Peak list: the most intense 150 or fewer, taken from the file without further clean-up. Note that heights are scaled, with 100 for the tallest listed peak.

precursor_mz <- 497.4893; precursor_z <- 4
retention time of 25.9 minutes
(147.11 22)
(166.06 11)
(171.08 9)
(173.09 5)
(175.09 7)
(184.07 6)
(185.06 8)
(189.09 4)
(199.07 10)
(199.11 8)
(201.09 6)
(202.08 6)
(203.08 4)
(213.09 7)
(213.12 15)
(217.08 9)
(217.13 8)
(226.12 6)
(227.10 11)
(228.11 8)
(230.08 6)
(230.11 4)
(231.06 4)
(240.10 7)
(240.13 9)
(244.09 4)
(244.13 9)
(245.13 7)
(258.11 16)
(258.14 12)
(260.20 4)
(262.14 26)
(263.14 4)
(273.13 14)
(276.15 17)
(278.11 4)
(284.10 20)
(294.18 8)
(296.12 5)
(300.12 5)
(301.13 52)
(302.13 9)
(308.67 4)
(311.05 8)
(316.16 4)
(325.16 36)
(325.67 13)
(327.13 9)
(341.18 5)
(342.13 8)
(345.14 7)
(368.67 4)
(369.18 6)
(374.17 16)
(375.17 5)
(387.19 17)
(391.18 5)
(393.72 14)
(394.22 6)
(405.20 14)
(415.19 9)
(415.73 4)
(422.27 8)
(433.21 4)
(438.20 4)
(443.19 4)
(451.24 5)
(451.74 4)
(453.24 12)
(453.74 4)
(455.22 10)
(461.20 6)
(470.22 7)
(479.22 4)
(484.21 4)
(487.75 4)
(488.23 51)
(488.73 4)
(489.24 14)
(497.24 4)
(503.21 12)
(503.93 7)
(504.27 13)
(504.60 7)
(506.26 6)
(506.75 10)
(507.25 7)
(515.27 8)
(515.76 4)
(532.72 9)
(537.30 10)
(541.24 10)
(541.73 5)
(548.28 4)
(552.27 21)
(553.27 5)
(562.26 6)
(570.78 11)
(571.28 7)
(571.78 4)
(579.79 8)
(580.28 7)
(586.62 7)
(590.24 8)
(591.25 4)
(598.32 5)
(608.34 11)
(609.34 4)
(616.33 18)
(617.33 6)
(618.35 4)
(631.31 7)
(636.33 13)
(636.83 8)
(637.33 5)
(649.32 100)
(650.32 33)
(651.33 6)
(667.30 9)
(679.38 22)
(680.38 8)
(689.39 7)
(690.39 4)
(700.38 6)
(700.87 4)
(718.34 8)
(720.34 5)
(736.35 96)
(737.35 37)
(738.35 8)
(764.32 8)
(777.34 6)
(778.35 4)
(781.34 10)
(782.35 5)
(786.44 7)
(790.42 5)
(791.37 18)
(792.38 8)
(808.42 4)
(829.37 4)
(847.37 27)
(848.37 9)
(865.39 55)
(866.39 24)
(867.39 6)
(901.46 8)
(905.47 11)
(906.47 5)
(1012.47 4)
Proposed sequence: NDDDQKIEQDGIKPEDK [90%]
Modified residues: none; Formula: C81H131N23O35; Precursor error: +5.2 ppm; Matched intensity: 22%; Bonds covered: 13 of 16; Measured neutral mass: 1985.928 Da; Residues the ladder does not order: N1-D2, D4-Q5, G11-I12
Interpreted peaks:
y1: 147.11
y2: 262.14
y3: 391.18
y4: 488.23
y5: 616.33
y5^2+: 308.67
y7: 786.44
y7^2+: 393.72
y8: 901.46
y8^2+: 451.24
y9^2+: 515.27
y10^2+: 579.79
y11^2+: 636.33
y12^2+: 700.38
y14^3+: 548.28
y15^3+: 586.62
b2: 230.08
b7: 829.37
b7^2+: 415.19
y2-18: 244.13
y4-18: 470.22
y5-18: 598.32
y9-18^2+: 506.26
y9-17^2+: 506.75
y10-18^2+: 570.78
a2: 202.08
int. PED: 342.13
y2 isotope: 263.14
y7^2+ isotope: 394.22
y8^2+ isotope: 451.74
y4 isotope: 489.24
y9-17^2+ isotope: 507.25
y9^2+ isotope: 515.76
y10-18^2+ isotope: 571.28
y10-18^2+ 2nd isotope: 571.78
y10^2+ isotope: 580.28
y5 isotope: 617.33
y11^2+ isotope: 636.83
y11^2+ 2nd isotope: 637.33
Probably mixed in: YHPDKNPDNPEAADKFK [z=4] - y2 294.18, b2 301.13, y3 422.27, y4 537.30, y5 608.34, y6 679.38, y7 808.42, y8 905.47

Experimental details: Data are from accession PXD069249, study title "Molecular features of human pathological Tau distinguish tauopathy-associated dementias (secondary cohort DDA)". The sample was taken from Homo sapiens. Pathological Tau was isolated from post-mortem brain tissue of people with different tauopathies to find disease-specific molecular features. This subset compares progressive supranuclear palsy, corticobasal degeneration and Pick's disease in one brain region (Brodmann area 39). Conditions of this sample: material: brain tissue, Brodmann area 39; extract: sarkosyl-insoluble fraction; clinical group: progressive supranuclear palsy. Protein cleavage by trypsin. Instrument used: Q Exactive HF. Fragmentation used: HCD.